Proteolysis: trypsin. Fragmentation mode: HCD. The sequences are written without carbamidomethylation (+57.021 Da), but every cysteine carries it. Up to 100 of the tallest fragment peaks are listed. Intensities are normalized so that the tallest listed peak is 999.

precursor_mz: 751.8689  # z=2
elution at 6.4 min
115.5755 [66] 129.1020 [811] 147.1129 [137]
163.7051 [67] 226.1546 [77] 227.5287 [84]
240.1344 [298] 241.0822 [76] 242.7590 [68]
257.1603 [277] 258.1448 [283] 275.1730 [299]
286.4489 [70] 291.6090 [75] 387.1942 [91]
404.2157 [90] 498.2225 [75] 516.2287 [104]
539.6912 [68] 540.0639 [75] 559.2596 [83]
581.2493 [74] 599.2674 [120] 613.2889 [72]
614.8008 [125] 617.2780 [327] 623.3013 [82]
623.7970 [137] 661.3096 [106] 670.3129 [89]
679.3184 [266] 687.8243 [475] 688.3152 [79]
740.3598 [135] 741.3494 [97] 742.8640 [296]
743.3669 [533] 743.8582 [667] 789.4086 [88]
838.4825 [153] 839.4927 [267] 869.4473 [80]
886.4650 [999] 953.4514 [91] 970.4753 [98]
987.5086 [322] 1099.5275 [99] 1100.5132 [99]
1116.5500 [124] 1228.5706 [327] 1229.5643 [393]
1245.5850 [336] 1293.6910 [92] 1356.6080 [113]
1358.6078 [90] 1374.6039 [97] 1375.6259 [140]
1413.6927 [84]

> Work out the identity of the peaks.
129.10 y1-H2O; 147.11 y1; 226.15 int(PK); 240.13 b2-H2O; 257.16 y2-H2O; 258.14 b2; 275.17 y2; 387.19 b3; 404.22 y3; 498.22 b4-H2O; 516.23 b4; 599.27 b5-H2O; 617.28 b5; 623.30 y10²⁺; 661.31 y5; 670.31 b11-NH3²⁺; 679.32 y11-NH3²⁺; 687.82 y11²⁺; 740.36 int(PKQEEQ); 742.86 precursor-H2O²⁺; 743.37 precursor-NH3²⁺; 789.41 y6; 869.45 y7-NH3; 886.47 y7; 953.45 b8-NH3; 970.48 b8; 987.51 y8; 1099.53 b9; 1116.55 y9; 1228.57 b10; 1229.56 b10 isotope; 1245.59 y10; 1356.61 b11

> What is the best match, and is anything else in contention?
KEEETPKQEEQK 0.99